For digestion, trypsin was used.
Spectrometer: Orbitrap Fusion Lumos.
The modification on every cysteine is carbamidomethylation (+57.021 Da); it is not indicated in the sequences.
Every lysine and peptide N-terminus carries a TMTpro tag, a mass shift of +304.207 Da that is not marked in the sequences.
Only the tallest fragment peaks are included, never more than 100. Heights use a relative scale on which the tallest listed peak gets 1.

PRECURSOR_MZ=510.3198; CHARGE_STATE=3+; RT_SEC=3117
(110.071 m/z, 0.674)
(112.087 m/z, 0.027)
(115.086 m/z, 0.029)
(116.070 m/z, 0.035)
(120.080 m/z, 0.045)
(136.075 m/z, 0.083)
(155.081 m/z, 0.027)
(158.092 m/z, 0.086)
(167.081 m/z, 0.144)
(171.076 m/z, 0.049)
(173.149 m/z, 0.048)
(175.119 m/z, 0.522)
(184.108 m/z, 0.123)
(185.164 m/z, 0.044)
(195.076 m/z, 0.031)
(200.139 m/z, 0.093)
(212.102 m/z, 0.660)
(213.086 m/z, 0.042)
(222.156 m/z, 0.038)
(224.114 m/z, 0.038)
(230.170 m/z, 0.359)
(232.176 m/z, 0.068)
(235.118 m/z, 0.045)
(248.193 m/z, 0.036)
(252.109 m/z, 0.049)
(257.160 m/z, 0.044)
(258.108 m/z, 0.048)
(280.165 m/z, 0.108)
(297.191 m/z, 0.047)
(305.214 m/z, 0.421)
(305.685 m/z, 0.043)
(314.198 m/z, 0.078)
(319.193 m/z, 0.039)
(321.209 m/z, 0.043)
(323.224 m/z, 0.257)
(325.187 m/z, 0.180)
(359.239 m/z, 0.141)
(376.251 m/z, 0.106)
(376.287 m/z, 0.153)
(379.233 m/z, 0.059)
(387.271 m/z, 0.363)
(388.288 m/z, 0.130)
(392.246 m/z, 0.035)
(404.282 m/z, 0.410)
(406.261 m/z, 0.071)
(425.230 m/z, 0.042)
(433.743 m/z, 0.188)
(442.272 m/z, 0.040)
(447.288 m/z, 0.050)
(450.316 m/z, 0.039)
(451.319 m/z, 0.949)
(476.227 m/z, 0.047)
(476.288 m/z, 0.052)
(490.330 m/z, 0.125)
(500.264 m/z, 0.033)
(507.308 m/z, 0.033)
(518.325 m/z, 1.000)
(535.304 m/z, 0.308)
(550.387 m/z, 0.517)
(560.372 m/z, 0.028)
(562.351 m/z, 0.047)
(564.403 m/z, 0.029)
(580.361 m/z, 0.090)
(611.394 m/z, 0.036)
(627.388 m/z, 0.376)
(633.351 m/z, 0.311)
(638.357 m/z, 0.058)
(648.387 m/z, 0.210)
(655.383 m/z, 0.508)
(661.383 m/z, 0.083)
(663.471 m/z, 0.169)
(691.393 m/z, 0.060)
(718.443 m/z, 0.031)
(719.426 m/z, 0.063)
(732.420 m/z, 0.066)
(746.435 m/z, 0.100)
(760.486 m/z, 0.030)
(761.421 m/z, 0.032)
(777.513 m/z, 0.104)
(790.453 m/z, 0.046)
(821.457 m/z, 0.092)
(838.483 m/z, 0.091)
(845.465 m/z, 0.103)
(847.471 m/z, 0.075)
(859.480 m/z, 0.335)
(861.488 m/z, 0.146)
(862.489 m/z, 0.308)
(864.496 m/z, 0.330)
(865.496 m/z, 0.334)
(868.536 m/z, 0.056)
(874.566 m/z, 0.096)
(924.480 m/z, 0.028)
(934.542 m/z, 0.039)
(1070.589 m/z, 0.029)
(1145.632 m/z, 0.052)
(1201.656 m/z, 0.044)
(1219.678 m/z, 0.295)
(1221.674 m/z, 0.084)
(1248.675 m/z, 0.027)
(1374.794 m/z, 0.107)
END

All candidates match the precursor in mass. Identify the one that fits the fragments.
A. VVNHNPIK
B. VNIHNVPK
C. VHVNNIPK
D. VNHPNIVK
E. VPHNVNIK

VNHPNIVK, candidate D. Per candidate, the matched b and y ions number 3 for A, 3 for B, 2 for C, 9 for D and 4 for E.

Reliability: confident, 99%
Fragment ions: imm H 110.07, whole tag 305.21, b3-18^2+ 319.19, int(PNI) 325.19, a1 376.29, b1 404.28, b5-17^2+ 425.23, b5^2+ 433.74, y1 451.32, a2 490.33, b2 518.33, y2 550.39, a3 627.39, b3-17 638.36, b3 655.38, y3 663.47, y4-17 760.49, y4 777.51, y5 874.57